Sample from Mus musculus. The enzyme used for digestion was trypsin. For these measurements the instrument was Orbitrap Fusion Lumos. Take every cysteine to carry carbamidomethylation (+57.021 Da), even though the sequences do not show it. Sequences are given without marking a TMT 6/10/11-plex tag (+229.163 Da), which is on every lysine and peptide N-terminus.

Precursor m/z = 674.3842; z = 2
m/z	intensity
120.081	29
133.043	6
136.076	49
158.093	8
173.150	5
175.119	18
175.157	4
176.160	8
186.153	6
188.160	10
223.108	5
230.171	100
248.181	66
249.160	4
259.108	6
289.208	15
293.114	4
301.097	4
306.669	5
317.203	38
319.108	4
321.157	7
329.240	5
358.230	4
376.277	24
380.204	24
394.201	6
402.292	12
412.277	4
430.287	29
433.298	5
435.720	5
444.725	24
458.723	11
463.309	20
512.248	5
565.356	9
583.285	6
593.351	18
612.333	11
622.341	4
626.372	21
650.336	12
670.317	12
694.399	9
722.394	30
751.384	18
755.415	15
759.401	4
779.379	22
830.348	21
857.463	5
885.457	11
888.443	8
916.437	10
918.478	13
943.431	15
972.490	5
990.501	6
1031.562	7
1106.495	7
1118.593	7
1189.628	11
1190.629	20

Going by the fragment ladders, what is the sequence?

The neutral mass calculated from the precursor m/z 674.3842 and charge 2+ is 1346.754 Da.

Stepping through the y ions from the C-terminus, beginning from water plus a proton (19.018):
y1 376.277: +357.259 = K(+229.16)
y2 463.309: +87.032 = S
y3 626.372: +163.063 = Y
y4 755.415: +129.043 = E
y5 918.478: +163.063 = Y
y6 1031.562: +113.084 = L/I
From the end of the y ladder to the whole peptide (MH+): 316.20 = S with the terminal +229.16

Reading from the N-terminal end, the b series starts at a proton (1.007):
b1 317.203: +316.196 = S with the terminal +229.16
b2 430.287: +113.084 = L/I
b3 593.351: +163.064 = Y
b4 722.394: +129.043 = E
b5 885.457: +163.063 = Y
b6 972.490: +87.033 = S
Remaining mass between the last b ion and MH+ - H2O: 357.26 = K(+229.16)

The match is SLYEYSK (calculated mass 1346.749 Da). The ladders do not distinguish L from I.

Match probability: 99%
Peaks accounted for:
ion	m/z
intact tag	230.171
imm. Y	136.076
b1	317.203
b4	722.394
b2	430.287
y1	376.277
y3	626.372
y2	463.309
b3	593.351
y4	755.415
a1	289.208
y5	918.478
a2	402.292
b5	885.457
a3	565.356
a4	694.399
y6	1031.562
b6	972.490
a5	857.463
b2-H2O	412.277